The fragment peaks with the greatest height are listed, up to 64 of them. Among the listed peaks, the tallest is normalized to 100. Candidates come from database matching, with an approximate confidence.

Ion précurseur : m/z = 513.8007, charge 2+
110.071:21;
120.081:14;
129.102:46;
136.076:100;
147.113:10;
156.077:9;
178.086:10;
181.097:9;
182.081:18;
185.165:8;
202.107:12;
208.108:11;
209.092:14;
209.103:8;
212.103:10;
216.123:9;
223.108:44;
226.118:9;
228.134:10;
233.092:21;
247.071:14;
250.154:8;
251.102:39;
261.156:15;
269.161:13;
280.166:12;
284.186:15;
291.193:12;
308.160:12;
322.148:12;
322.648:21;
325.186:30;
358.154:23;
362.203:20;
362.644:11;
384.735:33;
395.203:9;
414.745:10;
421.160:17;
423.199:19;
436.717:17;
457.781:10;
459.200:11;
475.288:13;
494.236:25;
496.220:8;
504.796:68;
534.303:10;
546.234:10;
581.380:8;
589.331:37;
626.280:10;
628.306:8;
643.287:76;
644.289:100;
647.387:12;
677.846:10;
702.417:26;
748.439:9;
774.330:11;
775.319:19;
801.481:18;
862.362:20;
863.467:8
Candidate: QPVLNITNK
Posterior probability: 0.99
Chemical formula: C45H79N13O14
Precursor mass error: -0.1 ppm
Source protein: Carbamoyl-phosphate synthase [ammonia], mitochondrial (CPS1, P31327)
Measured neutral mass: 1025.587 Da
Order taken from the database: Q1-P2
Assignments:
504.796: precursor-H2O++
129.102: y(1)-H2O
589.331: y(5)
325.186: b(3)
702.417: y(6)
362.203: y(3)
801.481: y(7)
261.156: y(2)
209.092: b(2)-NH3
475.288: y(4)
647.387: b(6)-H2O
308.160: b(3)-NH3
208.108: b(2)-H2O
147.113: y(1)
534.303: b(5)-H2O
226.118: b(2)
748.439: b(7)-H2O
863.467: b(8)-NH3

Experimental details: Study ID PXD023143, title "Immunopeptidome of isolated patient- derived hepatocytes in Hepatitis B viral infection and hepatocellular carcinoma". The sample was prepared from Homo sapiens. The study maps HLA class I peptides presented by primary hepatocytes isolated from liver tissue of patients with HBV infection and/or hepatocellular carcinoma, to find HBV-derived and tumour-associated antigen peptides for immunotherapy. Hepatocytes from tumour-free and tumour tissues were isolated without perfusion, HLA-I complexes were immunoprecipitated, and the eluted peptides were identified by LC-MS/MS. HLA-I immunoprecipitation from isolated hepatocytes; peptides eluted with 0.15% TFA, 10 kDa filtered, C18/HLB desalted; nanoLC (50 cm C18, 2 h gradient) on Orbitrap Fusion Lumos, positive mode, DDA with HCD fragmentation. Sample conditions: extract: HLA-I bound peptides (immunoprecipitation). These are peptides measured without any protease digest. MS2 spectra: HCD, acquired on Orbitrap Fusion Lumos.